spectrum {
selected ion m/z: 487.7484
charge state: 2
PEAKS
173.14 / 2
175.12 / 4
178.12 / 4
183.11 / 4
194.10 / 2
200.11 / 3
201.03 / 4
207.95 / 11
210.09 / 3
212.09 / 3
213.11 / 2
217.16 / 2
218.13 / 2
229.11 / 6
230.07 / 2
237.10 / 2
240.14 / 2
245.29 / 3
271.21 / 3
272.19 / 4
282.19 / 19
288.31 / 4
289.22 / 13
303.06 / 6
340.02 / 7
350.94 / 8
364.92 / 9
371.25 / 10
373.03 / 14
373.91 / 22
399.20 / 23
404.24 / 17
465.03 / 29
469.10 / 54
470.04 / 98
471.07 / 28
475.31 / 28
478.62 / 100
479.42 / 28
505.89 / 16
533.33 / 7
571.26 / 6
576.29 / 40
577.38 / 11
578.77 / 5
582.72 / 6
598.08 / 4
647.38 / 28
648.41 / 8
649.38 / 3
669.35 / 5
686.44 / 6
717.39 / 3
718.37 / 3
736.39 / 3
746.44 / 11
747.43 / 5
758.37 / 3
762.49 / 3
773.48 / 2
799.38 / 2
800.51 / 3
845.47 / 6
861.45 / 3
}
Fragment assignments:
* 175.12 = y1 +R
* 289.22 = y2 +N
* 404.24 = y3 +D
* 475.31 = y4 +A
* 576.29 = y5 +T
* 647.38 = y6 +A
* 746.44 = y7 +V
* 373.91 = y7++
* 861.45 = y8 +S[Formyl]
* 399.20 = b4
* 571.26 = b6 +TA
* 686.44 = b7 +D
* 800.51 = b8 +N
* 271.21 = y2-H2O
* 272.19 = y2-NH3
* 364.92 = y7-H2O++
* 371.25 = a4
* 478.62 = parent-H2O++
* 577.38 = y5 13C
* 648.41 = y6 13C
* 747.43 = y7 13C
Peptide call: LS[Formyl]VATADNR
Estimated confidence: 0.60
Next best: [Formyl]-LSVATADNR (0.30)
The fragments leave the site open.
Protein match: Elongation factor 3A (YEF3, P16521); Observed mass: 973.482 Da

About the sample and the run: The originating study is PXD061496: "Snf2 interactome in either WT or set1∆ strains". The sample was sourced from Saccharomyces cerevisiae. Sample conditions: material: Snf2-GFP affinity purification; extract: GFP nanobody pull-down, in-gel trypsin digest. Digestion was done with trypsin. Measurements were performed with Orbitrap Fusion as the instrument. The fragment scans are low resolution (about ±0.5 m/z).